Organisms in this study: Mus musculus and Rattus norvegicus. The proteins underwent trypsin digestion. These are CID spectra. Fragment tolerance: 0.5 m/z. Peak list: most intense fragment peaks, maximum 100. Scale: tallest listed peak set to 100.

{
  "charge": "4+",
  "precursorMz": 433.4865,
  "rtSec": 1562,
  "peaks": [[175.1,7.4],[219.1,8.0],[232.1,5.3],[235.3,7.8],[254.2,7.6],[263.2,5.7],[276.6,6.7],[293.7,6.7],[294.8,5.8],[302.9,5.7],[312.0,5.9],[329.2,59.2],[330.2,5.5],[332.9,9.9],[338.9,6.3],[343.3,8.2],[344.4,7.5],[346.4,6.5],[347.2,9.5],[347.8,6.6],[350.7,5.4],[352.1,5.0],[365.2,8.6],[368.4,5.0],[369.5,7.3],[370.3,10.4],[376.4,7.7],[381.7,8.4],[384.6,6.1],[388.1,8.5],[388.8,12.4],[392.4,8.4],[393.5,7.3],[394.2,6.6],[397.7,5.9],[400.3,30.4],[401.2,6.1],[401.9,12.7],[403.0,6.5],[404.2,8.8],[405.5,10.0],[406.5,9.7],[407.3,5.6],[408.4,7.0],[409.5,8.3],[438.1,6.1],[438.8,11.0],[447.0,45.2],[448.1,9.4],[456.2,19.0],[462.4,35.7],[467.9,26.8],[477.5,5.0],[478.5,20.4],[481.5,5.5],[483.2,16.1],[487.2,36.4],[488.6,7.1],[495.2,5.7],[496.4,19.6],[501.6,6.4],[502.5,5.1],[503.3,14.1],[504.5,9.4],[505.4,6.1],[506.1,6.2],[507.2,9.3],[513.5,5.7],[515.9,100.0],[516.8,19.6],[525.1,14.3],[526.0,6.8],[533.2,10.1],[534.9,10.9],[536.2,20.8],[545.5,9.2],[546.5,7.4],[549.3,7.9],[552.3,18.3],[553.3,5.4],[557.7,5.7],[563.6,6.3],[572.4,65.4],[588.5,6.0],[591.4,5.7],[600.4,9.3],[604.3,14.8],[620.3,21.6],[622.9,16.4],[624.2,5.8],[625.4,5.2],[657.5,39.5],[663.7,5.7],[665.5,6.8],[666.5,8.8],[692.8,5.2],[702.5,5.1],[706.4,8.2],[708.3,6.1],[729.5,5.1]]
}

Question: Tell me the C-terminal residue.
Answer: R = arginine.

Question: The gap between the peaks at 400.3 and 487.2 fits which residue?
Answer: With a residue mass of 87.0, serine (S) matches the gap of 86.9.

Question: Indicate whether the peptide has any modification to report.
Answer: None.

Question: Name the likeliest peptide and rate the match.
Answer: {"RPPGQKPGPDLTSAPGR": "secure"}

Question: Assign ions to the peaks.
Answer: 175.1: y(1) | 232.1: y(2) | 254.2: b(2) | 329.2: y(3) | 400.3: y(4) | 401.2: y(4) isotope | 487.2: y(5) | 515.9: b(10)++ | 536.2: b(5) | 572.4: b(11)++ | 622.9: b(12)++ | 657.5: b(13)-H2O++ | 666.5: b(13)++

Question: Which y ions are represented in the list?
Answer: y1, y2, y3, y4 and y5.